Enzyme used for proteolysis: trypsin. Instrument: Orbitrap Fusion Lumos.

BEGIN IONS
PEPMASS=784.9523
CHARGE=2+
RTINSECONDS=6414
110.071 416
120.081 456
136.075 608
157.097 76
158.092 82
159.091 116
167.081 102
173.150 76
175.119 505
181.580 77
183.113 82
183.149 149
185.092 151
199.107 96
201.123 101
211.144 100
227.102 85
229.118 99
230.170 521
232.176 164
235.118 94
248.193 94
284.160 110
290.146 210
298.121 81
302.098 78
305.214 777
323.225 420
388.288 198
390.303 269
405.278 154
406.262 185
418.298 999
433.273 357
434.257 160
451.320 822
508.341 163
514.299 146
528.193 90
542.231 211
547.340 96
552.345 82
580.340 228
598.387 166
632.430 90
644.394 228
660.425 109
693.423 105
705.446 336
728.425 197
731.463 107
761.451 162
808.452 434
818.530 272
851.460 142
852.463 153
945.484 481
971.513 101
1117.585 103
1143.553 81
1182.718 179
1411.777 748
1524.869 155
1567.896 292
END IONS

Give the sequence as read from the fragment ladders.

A neutral mass of 1567.890 Da follows from the precursor at m/z 784.9523 with charge 2+.

y series | from C-terminus | start H2O + H+ (19.018):
y1 451.320: +432.302 = K(+304.21)
y2 598.387: +147.067 = F
y3 761.451: +163.064 = Y
From the last y ion up to MH+: 807.45 = a gap of unknown composition

Reading the b ions from the N-terminus, with a proton (1.007) as the start:
b1 433.273: +432.266 = Q with the terminal +304.21
b2 580.340: +147.067 = F
b3 693.423: +113.083 = L/I
b4 808.452: +115.029 = D
b5 971.513: +163.061 = Y
From the final b ion to the full peptide (MH+, water subtracted): 579.37 = a gap that could be F + K(+304.21)

Matched peptide: (+304.21)-QFLDYFK(+304.21). Calculated mass: 1567.890 Da. Caveat: nothing in these steps tells L from I.

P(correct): 0.99
Explained peaks: imm F 120.081, imm Y 136.075, tag ion 305.214, a1 405.278, b1 433.273, y1 451.320, a2 552.345, b2 580.340, y2 598.387, b3 693.423, y3 761.451, b4 808.452, b5 971.513